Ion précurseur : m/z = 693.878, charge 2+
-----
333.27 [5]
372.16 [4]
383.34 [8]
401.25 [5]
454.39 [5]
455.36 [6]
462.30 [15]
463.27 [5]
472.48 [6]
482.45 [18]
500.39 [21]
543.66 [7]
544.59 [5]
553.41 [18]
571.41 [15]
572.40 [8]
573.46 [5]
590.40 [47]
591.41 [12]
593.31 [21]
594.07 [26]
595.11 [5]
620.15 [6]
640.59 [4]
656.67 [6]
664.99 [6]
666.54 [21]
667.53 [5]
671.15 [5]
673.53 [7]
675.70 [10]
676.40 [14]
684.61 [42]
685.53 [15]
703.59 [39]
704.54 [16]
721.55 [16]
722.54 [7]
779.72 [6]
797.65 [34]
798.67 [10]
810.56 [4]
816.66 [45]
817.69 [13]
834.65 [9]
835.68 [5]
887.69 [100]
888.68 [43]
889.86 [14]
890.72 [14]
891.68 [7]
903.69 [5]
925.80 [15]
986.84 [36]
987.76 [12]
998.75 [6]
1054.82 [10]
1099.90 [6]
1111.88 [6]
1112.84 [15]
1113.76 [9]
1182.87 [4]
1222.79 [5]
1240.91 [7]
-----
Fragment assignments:
- 333.27: y3
- 462.30: y4
- 590.40: y5
- 703.59: y6
- 816.66: y7
- 887.69: y8
- 986.84: y9
- 1099.90: y10
- 401.25: b4
- 500.39: b5
- 571.41: b6
- 684.61: b7
- 797.65: b8
- 925.80: b9
- 1054.82: b10
- 1111.88: b11
- 383.34: b4-H2O
- 482.45: b5-H2O
- 553.41: b6-H2O
- 666.54: b7-H2O
- 779.72: b8-H2O
- 1222.79: b12-H2O
- 472.48: a5
- 656.67: a7
- 463.27: y4+i
- 591.41: y5+i
- 667.53: b7-H2O+i
- 685.53: b7+i
- 704.54: y6+i
- 798.67: b8+i
- 817.69: y7+i
- 888.68: y8+i
- 987.76: y9+i
Possible peptides: {"ESALVAILQEGEK": "very high, 99%"}
Molecular formula: C60H103N15O22 | Explained intensity: 71% | Cleavages seen: 9 of 12 | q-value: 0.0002 | Precursor neutral mass: 1385.741 Da | Stretches of unproven order: E1-A3, E12-K13

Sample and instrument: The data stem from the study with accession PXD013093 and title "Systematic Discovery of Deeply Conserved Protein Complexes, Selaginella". The sample is from Selaginella moellendorffii. Sample details: run type: fraction series; material: green tissue; extract: native protein extract, size exclusion chromatography; fraction: SEC fraction 03. The protease here was trypsin. Run on Orbitrap Fusion Lumos. Fragment m/z values are accurate only to about 0.5.